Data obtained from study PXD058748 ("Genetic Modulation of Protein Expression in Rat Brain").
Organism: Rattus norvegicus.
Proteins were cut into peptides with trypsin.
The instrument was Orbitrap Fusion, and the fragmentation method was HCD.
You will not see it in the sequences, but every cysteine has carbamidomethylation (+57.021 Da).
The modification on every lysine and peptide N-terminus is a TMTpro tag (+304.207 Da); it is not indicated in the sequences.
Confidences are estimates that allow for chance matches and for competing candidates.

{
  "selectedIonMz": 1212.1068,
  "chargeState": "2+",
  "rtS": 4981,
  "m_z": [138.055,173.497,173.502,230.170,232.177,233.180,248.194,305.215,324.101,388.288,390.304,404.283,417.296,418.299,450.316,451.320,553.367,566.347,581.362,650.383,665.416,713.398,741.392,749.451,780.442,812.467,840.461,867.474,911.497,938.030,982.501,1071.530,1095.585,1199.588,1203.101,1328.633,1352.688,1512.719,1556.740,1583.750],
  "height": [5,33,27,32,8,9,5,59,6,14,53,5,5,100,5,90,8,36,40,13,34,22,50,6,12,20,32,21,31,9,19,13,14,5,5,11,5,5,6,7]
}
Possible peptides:
- IYCVACQELDSDVDK - 99%
PTMs: only the fixed ones
Precursor mass error: -0.6 ppm
Backbone bonds with an ion: 14 of 14
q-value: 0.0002
Source protein: Mammary tumor virus receptor 2, isoform CRA_a (Znrd2, A6HZ96)
Precursor neutral mass: 2422.199 Da
Residues the ladder does not order: none
Marked peaks:
y1: 451.320
y2: 566.347
y3: 665.416
y4: 780.442
y5: 867.474
y6: 982.501
y7: 1095.585
y9: 1352.688
y10: 1512.719
y11: 1583.750
b1: 418.299
b2: 581.362
b3: 741.392
b4: 840.461
b5: 911.497
b6: 1071.530
b7: 1199.588
b8: 1328.633
b10: 1556.740
a1: 390.304
a2: 553.367
a3: 713.398
a4: 812.467
precursor-H2O++: 1203.101
internal YC: 324.101
tag ion: 305.215